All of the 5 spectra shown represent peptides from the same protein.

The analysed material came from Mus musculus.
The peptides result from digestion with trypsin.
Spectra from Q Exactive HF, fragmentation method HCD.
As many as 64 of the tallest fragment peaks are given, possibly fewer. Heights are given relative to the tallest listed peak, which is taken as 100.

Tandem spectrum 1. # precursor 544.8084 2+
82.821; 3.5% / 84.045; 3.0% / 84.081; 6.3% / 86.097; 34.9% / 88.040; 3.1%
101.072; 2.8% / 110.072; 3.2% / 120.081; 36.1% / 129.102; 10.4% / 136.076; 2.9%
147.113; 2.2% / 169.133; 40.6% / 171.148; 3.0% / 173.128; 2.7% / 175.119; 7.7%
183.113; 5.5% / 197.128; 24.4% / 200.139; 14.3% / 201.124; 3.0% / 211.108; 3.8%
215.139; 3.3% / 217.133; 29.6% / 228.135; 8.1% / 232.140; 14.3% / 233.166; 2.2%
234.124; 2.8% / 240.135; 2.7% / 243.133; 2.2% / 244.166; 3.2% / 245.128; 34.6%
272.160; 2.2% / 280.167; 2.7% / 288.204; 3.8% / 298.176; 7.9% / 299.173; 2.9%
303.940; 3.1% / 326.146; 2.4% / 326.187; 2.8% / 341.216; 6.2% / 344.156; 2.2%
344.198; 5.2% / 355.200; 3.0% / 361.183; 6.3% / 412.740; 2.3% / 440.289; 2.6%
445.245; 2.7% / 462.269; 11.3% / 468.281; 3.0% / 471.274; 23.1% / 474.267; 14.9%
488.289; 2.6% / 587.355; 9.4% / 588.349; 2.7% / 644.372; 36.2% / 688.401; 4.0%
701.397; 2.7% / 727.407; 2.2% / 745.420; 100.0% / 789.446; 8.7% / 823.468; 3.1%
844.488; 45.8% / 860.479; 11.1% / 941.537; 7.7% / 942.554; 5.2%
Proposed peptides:
#1 FPVTGLIEGR	99%
What each peak is:
82.821; 3.5% <?> / 84.045; 3.0% <imm(E-H2O)> / 84.081; 6.3% <?> / 86.097; 34.9% <imm(L/I)> / 88.040; 3.1% <?>
101.072; 2.8% <?> / 110.072; 3.2% <?> / 120.081; 36.1% <imm(F)> / 129.102; 10.4% <?> / 136.076; 2.9% <?>
147.113; 2.2% <?> / 169.133; 40.6% <int(PV-CO)> / 171.148; 3.0% <?> / 173.128; 2.7% <int(VT-CO)> / 175.119; 7.7% <y1>
183.113; 5.5% <int(VT-H2O)> / 197.128; 24.4% <int(PV)> / 200.139; 14.3% <?> / 201.124; 3.0% <int(VT)> / 211.108; 3.8% <?>
215.139; 3.3% <int(IE-CO)> / 217.133; 29.6% <a2> / 228.135; 8.1% <?> / 232.140; 14.3% <y2> / 233.166; 2.2% <?>
234.124; 2.8% <?> / 240.135; 2.7% <?> / 243.133; 2.2% <int(IE)> / 244.166; 3.2% <?> / 245.128; 34.6% <b2>
272.160; 2.2% <int(TGL)> / 280.167; 2.7% <int(PVT-H2O)> / 288.204; 3.8% <?> / 298.176; 7.9% <int(PVT)> / 299.173; 2.9% <?>
303.940; 3.1% <?> / 326.146; 2.4% <?> / 326.187; 2.8% <b3-H2O> / 341.216; 6.2% <?> / 344.156; 2.2% <y3-NH3>
344.198; 5.2% <b3> / 355.200; 3.0% <int(PVTG)> / 361.183; 6.3% <y3> / 412.740; 2.3% <?> / 440.289; 2.6% <?>
445.245; 2.7% <b4> / 462.269; 11.3% <y9-H2O^2> / 468.281; 3.0% <int(PVTGL)> / 471.274; 23.1% <y9^2> / 474.267; 14.9% <y4>
488.289; 2.6% <?> / 587.355; 9.4% <y5> / 588.349; 2.7% <?> / 644.372; 36.2% <y6> / 688.401; 4.0% <?>
701.397; 2.7% <?> / 727.407; 2.2% <y7-H2O> / 745.420; 100.0% <y7> / 789.446; 8.7% <?> / 823.468; 3.1% <?>
844.488; 45.8% <y8> / 860.479; 11.1% <?> / 941.537; 7.7% <y9> / 942.554; 5.2% <?>

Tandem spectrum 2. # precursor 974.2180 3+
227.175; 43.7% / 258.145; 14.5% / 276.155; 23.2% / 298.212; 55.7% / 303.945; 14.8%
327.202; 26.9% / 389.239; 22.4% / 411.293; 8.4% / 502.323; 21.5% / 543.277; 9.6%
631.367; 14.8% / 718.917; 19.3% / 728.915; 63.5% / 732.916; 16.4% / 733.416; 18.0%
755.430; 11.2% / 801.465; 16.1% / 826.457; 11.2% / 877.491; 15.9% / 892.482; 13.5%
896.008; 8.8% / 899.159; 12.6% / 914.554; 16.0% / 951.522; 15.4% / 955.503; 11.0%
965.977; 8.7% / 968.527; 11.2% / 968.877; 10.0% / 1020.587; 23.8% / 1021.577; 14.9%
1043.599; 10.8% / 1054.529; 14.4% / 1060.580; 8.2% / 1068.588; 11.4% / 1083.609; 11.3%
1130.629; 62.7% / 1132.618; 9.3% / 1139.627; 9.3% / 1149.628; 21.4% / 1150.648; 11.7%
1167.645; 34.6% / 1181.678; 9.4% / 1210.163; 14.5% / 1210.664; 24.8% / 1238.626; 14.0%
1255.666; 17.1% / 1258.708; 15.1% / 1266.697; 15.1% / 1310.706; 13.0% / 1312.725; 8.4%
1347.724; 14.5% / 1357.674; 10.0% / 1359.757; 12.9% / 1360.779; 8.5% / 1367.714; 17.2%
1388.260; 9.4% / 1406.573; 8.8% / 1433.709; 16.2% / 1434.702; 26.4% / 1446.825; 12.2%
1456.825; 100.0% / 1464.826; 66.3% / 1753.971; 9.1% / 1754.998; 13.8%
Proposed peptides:
#1 LLALSQEHKFPTVPTKSELAVEILEK	99%
What each peak is:
227.175; 43.7% <b2> / 258.145; 14.5% <y2-H2O> / 276.155; 23.2% <y2> / 298.212; 55.7% <b3> / 303.945; 14.8% <?>
327.202; 26.9% <int(PTK)> / 389.239; 22.4% <y3> / 411.293; 8.4% <b4> / 502.323; 21.5% <y4> / 543.277; 9.6% <int(PTKSE)>
631.367; 14.8% <y5> / 718.917; 19.3% <?> / 728.915; 63.5% <y13^2> / 732.916; 16.4% <b13^2> / 733.416; 18.0% <b13^2+i>
755.430; 11.2% <b7> / 801.465; 16.1% <y7> / 826.457; 11.2% <?> / 877.491; 15.9% <y16^2> / 892.482; 13.5% <b8>
896.008; 8.8% <b16^2> / 899.159; 12.6% <?> / 914.554; 16.0% <y8> / 951.522; 15.4% <?> / 955.503; 11.0% <?>
965.977; 8.7% <?> / 968.527; 11.2% <parent-NH3^3> / 968.877; 10.0% <?> / 1020.587; 23.8% <b9> / 1021.577; 14.9% <?>
1043.599; 10.8% <y9> / 1054.529; 14.4% <?> / 1060.580; 8.2% <b19^2> / 1068.588; 11.4% <?> / 1083.609; 11.3% <y19^2>
1130.629; 62.7% <y10> / 1132.618; 9.3% <?> / 1139.627; 9.3% <y20-NH3^2> / 1149.628; 21.4% <b10-H2O> / 1150.648; 11.7% <b10-NH3>
1167.645; 34.6% <b10> / 1181.678; 9.4% <?> / 1210.163; 14.5% <b22^2> / 1210.664; 24.8% <b22^2+i> / 1238.626; 14.0% <?>
1255.666; 17.1% <y22^2> / 1258.708; 15.1% <y11> / 1266.697; 15.1% <b23^2> / 1310.706; 13.0% <?> / 1312.725; 8.4% <?>
1347.724; 14.5% <y24^2> / 1357.674; 10.0% <?> / 1359.757; 12.9% <y12> / 1360.779; 8.5% <?> / 1367.714; 17.2% <?>
1388.260; 9.4% <?> / 1406.573; 8.8% <?> / 1433.709; 16.2% <?> / 1434.702; 26.4% <?> / 1446.825; 12.2% <b13-H2O>
1456.825; 100.0% <y13> / 1464.826; 66.3% <b13> / 1753.971; 9.1% <y16> / 1754.998; 13.8% <?>

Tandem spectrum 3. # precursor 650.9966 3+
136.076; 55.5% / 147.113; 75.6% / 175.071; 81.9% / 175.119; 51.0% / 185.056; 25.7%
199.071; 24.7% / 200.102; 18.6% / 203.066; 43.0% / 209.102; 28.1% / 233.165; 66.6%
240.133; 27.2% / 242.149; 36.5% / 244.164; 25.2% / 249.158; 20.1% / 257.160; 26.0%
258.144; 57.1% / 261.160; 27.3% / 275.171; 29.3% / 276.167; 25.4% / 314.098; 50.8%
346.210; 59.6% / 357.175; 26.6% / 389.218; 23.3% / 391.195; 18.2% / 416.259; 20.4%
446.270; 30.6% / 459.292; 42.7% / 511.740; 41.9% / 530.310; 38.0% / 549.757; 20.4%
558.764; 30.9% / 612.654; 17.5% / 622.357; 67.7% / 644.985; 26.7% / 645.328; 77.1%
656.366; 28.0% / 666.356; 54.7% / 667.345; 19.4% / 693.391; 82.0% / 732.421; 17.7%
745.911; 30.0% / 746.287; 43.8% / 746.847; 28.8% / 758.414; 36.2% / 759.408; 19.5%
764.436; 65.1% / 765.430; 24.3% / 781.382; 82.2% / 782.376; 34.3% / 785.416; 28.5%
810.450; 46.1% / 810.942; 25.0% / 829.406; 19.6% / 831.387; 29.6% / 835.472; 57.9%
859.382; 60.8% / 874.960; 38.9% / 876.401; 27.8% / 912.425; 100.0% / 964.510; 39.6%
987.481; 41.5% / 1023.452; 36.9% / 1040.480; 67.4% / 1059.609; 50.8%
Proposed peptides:
#1 DSEEERIKEAAAYIAQK	99%
What each peak is:
136.076; 55.5% <imm(Y)> / 147.113; 75.6% <y1> / 175.071; 81.9% <a2> / 175.119; 51.0% <?> / 185.056; 25.7% <b2-H2O>
199.071; 24.7% <?> / 200.102; 18.6% <int(AQ)> / 203.066; 43.0% <b2> / 209.102; 28.1% <?> / 233.165; 66.6% <?>
240.133; 27.2% <?> / 242.149; 36.5% <?> / 244.164; 25.2% <?> / 249.158; 20.1% <?> / 257.160; 26.0% <y2-H2O>
258.144; 57.1% <y2-NH3> / 261.160; 27.3% <?> / 275.171; 29.3% <y2> / 276.167; 25.4% <?> / 314.098; 50.8% <b3-H2O>
346.210; 59.6% <y3> / 357.175; 26.6% <?> / 389.218; 23.3% <?> / 391.195; 18.2% <?> / 416.259; 20.4% <?>
446.270; 30.6% <?> / 459.292; 42.7% <y4> / 511.740; 41.9% <?> / 530.310; 38.0% <?> / 549.757; 20.4% <b9-H2O^2>
558.764; 30.9% <b9^2> / 612.654; 17.5% <y16^3> / 622.357; 67.7% <y5> / 644.985; 26.7% <parent-H2O^3> / 645.328; 77.1% <parent-NH3^3>
656.366; 28.0% <?> / 666.356; 54.7% <?> / 667.345; 19.4% <?> / 693.391; 82.0% <y6> / 732.421; 17.7% <?>
745.911; 30.0% <y13^2> / 746.287; 43.8% <b6> / 746.847; 28.8% <b13^2> / 758.414; 36.2% <?> / 759.408; 19.5% <?>
764.436; 65.1% <y7> / 765.430; 24.3% <?> / 781.382; 82.2% <?> / 782.376; 34.3% <?> / 785.416; 28.5% <?>
810.450; 46.1% <y14^2> / 810.942; 25.0% <?> / 829.406; 19.6% <?> / 831.387; 29.6% <a7> / 835.472; 57.9% <y8>
859.382; 60.8% <b7> / 874.960; 38.9% <y15^2> / 876.401; 27.8% <?> / 912.425; 100.0% <?> / 964.510; 39.6% <y9>
987.481; 41.5% <b8> / 1023.452; 36.9% <?> / 1040.480; 67.4% <?> / 1059.609; 50.8% <?>

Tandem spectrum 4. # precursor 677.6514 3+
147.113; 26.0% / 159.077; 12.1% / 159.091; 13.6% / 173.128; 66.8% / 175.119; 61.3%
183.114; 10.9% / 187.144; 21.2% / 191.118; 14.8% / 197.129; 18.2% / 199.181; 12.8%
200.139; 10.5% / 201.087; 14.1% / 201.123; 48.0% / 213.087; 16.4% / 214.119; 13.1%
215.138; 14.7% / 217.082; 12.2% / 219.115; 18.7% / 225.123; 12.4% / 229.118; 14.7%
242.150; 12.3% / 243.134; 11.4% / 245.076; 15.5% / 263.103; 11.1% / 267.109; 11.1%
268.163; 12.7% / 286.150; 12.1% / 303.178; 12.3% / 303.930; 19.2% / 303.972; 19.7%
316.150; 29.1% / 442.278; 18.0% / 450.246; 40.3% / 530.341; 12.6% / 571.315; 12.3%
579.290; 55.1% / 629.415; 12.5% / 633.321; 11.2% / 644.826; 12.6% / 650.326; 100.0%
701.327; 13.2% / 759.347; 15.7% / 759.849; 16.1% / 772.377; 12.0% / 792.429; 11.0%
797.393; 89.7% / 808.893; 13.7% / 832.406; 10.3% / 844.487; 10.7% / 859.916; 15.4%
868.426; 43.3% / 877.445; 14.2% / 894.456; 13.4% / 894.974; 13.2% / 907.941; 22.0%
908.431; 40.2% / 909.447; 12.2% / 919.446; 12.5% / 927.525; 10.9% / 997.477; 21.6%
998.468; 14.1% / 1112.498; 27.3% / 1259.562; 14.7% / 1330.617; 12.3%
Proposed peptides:
#1 TVDLSGQAFDEAFAEFQR	99%
What each peak is:
147.113; 26.0% <?> / 159.077; 12.1% <?> / 159.091; 13.6% <?> / 173.128; 66.8% <a2> / 175.119; 61.3% <y1>
183.114; 10.9% <b2-H2O> / 187.144; 21.2% <?> / 191.118; 14.8% <int(AF-CO)> / 197.129; 18.2% <?> / 199.181; 12.8% <?>
200.139; 10.5% <?> / 201.087; 14.1% <int(EA)> / 201.123; 48.0% <b2> / 213.087; 16.4% <?> / 214.119; 13.1% <?>
215.138; 14.7% <?> / 217.082; 12.2% <int(DE-CO)> / 219.115; 18.7% <int(AF)> / 225.123; 12.4% <?> / 229.118; 14.7% <int(DL)>
242.150; 12.3% <?> / 243.134; 11.4% <?> / 245.076; 15.5% <int(DE)> / 263.103; 11.1% <int(FD)> / 267.109; 11.1% <?>
268.163; 12.7% <?> / 286.150; 12.1% <y2-NH3> / 303.178; 12.3% <y2> / 303.930; 19.2% <?> / 303.972; 19.7% <?>
316.150; 29.1% <b3> / 442.278; 18.0% <?> / 450.246; 40.3% <y3> / 530.341; 12.6% <?> / 571.315; 12.3% <?>
579.290; 55.1% <y4> / 629.415; 12.5% <?> / 633.321; 11.2% <?> / 644.826; 12.6% <?> / 650.326; 100.0% <y5>
701.327; 13.2% <?> / 759.347; 15.7% <?> / 759.849; 16.1% <?> / 772.377; 12.0% <b8> / 792.429; 11.0% <?>
797.393; 89.7% <y6> / 808.893; 13.7% <?> / 832.406; 10.3% <?> / 844.487; 10.7% <?> / 859.916; 15.4% <?>
868.426; 43.3% <y7> / 877.445; 14.2% <?> / 894.456; 13.4% <?> / 894.974; 13.2% <?> / 907.941; 22.0% <?>
908.431; 40.2% <?> / 909.447; 12.2% <?> / 919.446; 12.5% <b9> / 927.525; 10.9% <?> / 997.477; 21.6% <y8>
998.468; 14.1% <?> / 1112.498; 27.3% <y9> / 1259.562; 14.7% <y10> / 1330.617; 12.3% <y11>

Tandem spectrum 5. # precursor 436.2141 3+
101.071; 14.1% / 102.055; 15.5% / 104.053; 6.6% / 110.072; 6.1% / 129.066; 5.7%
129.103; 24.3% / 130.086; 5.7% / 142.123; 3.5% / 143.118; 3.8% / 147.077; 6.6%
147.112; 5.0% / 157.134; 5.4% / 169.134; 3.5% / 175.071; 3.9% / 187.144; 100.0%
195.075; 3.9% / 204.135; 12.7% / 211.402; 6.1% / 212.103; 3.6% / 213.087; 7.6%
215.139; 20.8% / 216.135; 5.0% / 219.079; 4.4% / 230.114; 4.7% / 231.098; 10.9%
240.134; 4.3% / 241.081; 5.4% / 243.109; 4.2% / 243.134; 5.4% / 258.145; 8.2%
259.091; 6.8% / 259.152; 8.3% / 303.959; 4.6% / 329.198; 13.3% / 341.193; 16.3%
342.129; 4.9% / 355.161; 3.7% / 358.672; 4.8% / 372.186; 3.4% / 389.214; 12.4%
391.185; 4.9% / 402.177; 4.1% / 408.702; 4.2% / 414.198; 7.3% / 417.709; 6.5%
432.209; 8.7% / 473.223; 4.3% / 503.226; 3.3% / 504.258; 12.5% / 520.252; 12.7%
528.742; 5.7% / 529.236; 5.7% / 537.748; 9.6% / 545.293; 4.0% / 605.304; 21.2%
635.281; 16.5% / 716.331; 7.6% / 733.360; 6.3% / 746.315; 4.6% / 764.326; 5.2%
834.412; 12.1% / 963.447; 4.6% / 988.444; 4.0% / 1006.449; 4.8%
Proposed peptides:
#1 TLEETQTYHGK	99%
What each peak is:
101.071; 14.1% <imm(Q)> / 102.055; 15.5% <imm(E)> / 104.053; 6.6% <?> / 110.072; 6.1% <imm(H)> / 129.066; 5.7% <?>
129.103; 24.3% <y1-H2O> / 130.086; 5.7% <y1-NH3> / 142.123; 3.5% <?> / 143.118; 3.8% <?> / 147.077; 6.6% <?>
147.112; 5.0% <y1> / 157.134; 5.4% <?> / 169.134; 3.5% <?> / 175.071; 3.9% <?> / 187.144; 100.0% <a2>
195.075; 3.9% <?> / 204.135; 12.7% <y2> / 211.402; 6.1% <?> / 212.103; 3.6% <int(TQ-H2O)> / 213.087; 7.6% <int(ET-H2O)>
215.139; 20.8% <b2> / 216.135; 5.0% <?> / 219.079; 4.4% <?> / 230.114; 4.7% <int(TQ)> / 231.098; 10.9% <int(ET)>
240.134; 4.3% <?> / 241.081; 5.4% <int(EE-H2O)> / 243.109; 4.2% <?> / 243.134; 5.4% <int(LE)> / 258.145; 8.2% <?>
259.091; 6.8% <int(EE)> / 259.152; 8.3% <?> / 303.959; 4.6% <?> / 329.198; 13.3% <?> / 341.193; 16.3% <y3>
342.129; 4.9% <?> / 355.161; 3.7% <?> / 358.672; 4.8% <y6-NH3^2> / 372.186; 3.4% <?> / 389.214; 12.4% <?>
391.185; 4.9% <?> / 402.177; 4.1% <int(TYH)> / 408.702; 4.2% <y7-H2O^2> / 414.198; 7.3% <?> / 417.709; 6.5% <y7^2>
432.209; 8.7% <?> / 473.223; 4.3% <b4> / 503.226; 3.3% <?> / 504.258; 12.5% <y4> / 520.252; 12.7% <?>
528.742; 5.7% <?> / 529.236; 5.7% <?> / 537.748; 9.6% <y9-H2O^2> / 545.293; 4.0% <?> / 605.304; 21.2% <y5>
635.281; 16.5% <?> / 716.331; 7.6% <y6-NH3> / 733.360; 6.3% <y6> / 746.315; 4.6% <?> / 764.326; 5.2% <?>
834.412; 12.1% <y7> / 963.447; 4.6% <y8> / 988.444; 4.0% <?> / 1006.449; 4.8% <?>
Probable second peptide in the scan: SSKELEDMNQK, 3+, precursor 436.87. Ions: 175.071 b2 | 389.214 y3 | 432.209 b4 | 520.252 y4 | 545.293 b5 | 635.281 y5 | 764.326 y6 | 1006.449 y8

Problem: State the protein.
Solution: Myomesin-1 (Myom1, Q62234).